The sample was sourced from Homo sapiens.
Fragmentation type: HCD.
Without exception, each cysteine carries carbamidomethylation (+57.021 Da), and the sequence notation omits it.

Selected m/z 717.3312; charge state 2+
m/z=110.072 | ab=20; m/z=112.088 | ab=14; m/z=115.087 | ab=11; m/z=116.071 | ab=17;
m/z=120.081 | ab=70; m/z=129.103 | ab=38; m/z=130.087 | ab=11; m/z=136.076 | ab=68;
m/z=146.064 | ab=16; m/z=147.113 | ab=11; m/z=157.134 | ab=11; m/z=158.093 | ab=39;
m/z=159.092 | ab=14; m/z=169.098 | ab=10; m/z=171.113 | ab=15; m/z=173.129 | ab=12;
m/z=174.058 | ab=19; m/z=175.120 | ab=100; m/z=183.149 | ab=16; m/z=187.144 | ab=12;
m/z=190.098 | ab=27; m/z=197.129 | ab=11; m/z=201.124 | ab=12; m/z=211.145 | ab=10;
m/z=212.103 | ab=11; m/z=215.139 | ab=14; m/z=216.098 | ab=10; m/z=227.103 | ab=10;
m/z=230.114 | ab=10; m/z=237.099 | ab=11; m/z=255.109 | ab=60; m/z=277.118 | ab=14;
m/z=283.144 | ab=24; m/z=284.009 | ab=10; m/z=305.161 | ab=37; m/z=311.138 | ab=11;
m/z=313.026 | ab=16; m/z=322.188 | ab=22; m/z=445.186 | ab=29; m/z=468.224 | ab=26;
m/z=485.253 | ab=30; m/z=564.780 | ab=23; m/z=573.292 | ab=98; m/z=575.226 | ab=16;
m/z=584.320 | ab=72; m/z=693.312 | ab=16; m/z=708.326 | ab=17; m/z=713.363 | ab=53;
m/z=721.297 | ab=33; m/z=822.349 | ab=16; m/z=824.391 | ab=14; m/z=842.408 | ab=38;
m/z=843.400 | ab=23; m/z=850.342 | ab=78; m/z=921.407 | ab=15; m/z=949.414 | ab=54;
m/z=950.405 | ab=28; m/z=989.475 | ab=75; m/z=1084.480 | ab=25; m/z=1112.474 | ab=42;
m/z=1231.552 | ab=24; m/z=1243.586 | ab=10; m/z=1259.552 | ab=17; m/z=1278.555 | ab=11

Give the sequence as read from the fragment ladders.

In neutral form, the 2+ precursor at m/z 717.3312 has a mass of 1432.648 Da.

Here is the y series, read from the C-terminus and starting from water plus a proton (19.018):
y1 175.120: +156.102 = R
y2 322.188: +147.068 = F
y3 485.253: +163.065 = Y
y4 584.320: +99.067 = V
y5 713.363: +129.043 = E
y6 842.408: +129.045 = E
y7 989.475: +147.067 = F
Mass difference, last y ion to MH+: 444.18 = an open gap

In the b series, reading runs from the N-terminus and begins at a proton (1.007):
b1 174.058: +173.051 = M with the terminal +42.01
b3 445.186: +271.128 = a gap that could be D + R
b5 721.297: +276.111 = a gap that could be E + F
b6 850.342: +129.045 = E
b7 949.414: +99.072 = V
b8 1112.474: +163.060 = Y
b9 1259.552: +147.078 = F
How far from the last b ion to MH+ minus water? 156.09 = R

That gives [Acetyl]-M[271.128 Da]FEEVYFR; these steps do not settle the rest.

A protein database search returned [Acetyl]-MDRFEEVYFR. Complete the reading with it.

The gap of 271.128 is DR, calculated 271.128.
Calculated mass 1432.645 Da; observed 1432.648 Da.

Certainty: 99%
Marked peaks:
mz,ion
112.088,R-NH3 immonium
120.081,F immonium
136.076,Y immonium
146.064,a1+
158.093,y1-NH3+
174.058,b1+
175.120,y1+
277.118,int FE
283.144,int YF-CO
305.161,y2-NH3+
311.138,int YF
322.188,y2+
445.186,b3+
468.224,y3-NH3+
485.253,y3+
564.780,y8-NH3++
573.292,y8++
575.226,b4-NH3+
584.320,y4+
708.326,precursor-H2O++
713.363,y5+
721.297,b5+
822.349,a6+
824.391,y6-H2O+
842.408,y6+
850.342,b6+
949.414,b7+
989.475,y7+
1084.480,a8+
1112.474,b8+
1231.552,a9+
1243.586,y9-NH3+
1259.552,b9+